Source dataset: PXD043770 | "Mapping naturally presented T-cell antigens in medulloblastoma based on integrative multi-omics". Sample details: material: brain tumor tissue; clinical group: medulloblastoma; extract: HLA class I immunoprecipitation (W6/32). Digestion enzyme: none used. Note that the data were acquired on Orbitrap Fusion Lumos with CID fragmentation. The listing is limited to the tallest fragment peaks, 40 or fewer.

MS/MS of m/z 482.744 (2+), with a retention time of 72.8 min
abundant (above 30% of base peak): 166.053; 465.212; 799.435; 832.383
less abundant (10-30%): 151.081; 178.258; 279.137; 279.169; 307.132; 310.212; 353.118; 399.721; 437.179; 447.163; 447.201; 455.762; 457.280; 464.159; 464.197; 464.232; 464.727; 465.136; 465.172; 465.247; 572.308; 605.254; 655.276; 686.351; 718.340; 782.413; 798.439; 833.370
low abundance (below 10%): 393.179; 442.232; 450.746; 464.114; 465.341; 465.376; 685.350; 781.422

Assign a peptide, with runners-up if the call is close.
LPVFDNLM[Oxidation]
Certainty: 98%

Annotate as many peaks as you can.
ion	m/z
b7+	799.435
y1+	166.053
b7-NH3+	782.413
b6+	686.351
y2+	279.137
y5+	655.276
b3+	310.212
b5+	572.308
b4+	457.280
b7-H2O+	781.422
y3+	393.179
precursor-CH4SO++	450.746

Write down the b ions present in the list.
b3, b4, b5, b6 and b7.

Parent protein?
Cathepsin D (CTSD, P07339), residues 212 to 219.